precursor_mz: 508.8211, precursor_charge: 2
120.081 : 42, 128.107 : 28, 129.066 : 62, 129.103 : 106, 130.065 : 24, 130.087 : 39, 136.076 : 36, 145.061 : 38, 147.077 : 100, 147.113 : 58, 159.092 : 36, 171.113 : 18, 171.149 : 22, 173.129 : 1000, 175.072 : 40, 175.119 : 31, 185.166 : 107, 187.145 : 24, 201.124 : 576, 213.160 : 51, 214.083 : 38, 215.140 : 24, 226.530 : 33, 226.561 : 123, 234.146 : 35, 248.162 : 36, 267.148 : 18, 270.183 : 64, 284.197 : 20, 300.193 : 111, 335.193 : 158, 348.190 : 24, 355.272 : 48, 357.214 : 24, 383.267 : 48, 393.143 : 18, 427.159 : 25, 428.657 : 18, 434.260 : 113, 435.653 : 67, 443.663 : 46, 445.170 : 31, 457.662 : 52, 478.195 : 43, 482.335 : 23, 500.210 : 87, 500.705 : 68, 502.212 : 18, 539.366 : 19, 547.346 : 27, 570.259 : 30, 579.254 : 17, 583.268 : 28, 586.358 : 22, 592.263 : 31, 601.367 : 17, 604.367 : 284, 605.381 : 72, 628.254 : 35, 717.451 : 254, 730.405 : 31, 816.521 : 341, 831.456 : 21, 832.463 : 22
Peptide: TVVLGIVSTK - very high
Formula: C46H85N11O14
Precursor error: -0.1 ppm
Bonds covered: 8 of 9
Protein: Cobalamin-independent methionine synthase MetE C-terminal/archaeal domain-containing protein (FOMPIDRAFT_1022060, S8EFN1)
Protein positions: 310-319
Peak identities:
120.081 : 42 ?, 128.107 : 28 ?, 129.066 : 62 ?, 129.103 : 106 y(1)-H2O, 130.065 : 24 ?, 130.087 : 39 y(1)-NH3, 136.076 : 36 ?, 145.061 : 38 ?, 147.077 : 100 ?, 147.113 : 58 y(1), 159.092 : 36 ?, 171.113 : 18 internal LG, 171.149 : 22 ?, 173.129 : 1000 a(2), 175.072 : 40 ?, 175.119 : 31 ?, 185.166 : 107 internal VL-CO, 187.145 : 24 ?, 201.124 : 576 b(2), 213.160 : 51 internal VL, 214.083 : 38 ?, 215.140 : 24 ?, 226.530 : 33 ?, 226.561 : 123 ?, 234.146 : 35 ?, 248.162 : 36 y(2), 267.148 : 18 ?, 270.183 : 64 internal VLG, 284.197 : 20 internal LGI, 300.193 : 111 b(3), 335.193 : 158 y(3), 348.190 : 24 ?, 355.272 : 48 ?, 357.214 : 24 internal GIVS, 383.267 : 48 internal VLGI, 393.143 : 18 ?, 427.159 : 25 ?, 428.657 : 18 ?, 434.260 : 113 y(4), 435.653 : 67 ?, 443.663 : 46 ?, 445.170 : 31 ?, 457.662 : 52 ?, 478.195 : 43 ?, 482.335 : 23 ?, 500.210 : 87 ?, 500.705 : 68 ?, 502.212 : 18 ?, 539.366 : 19 ?, 547.346 : 27 y(5), 570.259 : 30 ?, 579.254 : 17 ?, 583.268 : 28 ?, 586.358 : 22 y(6)-H2O, 592.263 : 31 ?, 601.367 : 17 ?, 604.367 : 284 y(6), 605.381 : 72 ?, 628.254 : 35 ?, 717.451 : 254 y(7), 730.405 : 31 ?, 816.521 : 341 y(8), 831.456 : 21 ?, 832.463 : 22 ?

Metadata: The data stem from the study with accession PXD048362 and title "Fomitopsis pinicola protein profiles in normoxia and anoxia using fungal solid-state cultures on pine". This one is from Fomitopsis pinicola. Protease used: trypsin. The measurements were made on Orbitrap Exploris 480.